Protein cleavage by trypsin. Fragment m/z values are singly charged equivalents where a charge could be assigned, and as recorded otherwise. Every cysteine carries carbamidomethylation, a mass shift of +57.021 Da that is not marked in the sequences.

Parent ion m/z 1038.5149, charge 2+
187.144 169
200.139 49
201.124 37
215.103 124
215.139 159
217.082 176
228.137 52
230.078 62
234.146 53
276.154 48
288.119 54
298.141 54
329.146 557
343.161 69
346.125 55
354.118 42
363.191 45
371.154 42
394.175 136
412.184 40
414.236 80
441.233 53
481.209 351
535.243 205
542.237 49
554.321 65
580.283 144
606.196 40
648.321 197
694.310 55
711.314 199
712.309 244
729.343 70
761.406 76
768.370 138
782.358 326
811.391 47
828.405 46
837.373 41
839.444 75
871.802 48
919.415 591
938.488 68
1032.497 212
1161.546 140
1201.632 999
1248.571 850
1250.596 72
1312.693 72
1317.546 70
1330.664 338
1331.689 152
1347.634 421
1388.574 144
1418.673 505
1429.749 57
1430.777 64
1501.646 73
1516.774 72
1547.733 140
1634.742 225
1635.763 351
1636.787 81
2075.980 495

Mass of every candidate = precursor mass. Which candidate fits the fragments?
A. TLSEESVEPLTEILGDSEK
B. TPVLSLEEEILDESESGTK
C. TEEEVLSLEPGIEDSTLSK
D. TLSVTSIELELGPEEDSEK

Candidate A. Matched ions (b and y): 10 for A, 0 for B, 1 for C and 3 for D.

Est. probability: 99%
Marked peaks:
276.154,y2
363.191,y3
535.243,y5
648.321,y6
761.406,y7
1201.632,y11
1330.664,y12
1429.749,y13
1516.774,y14
215.139,b2
187.144,a2
346.125,SEE internal
441.233,EPLT internal
554.321,PLTEI internal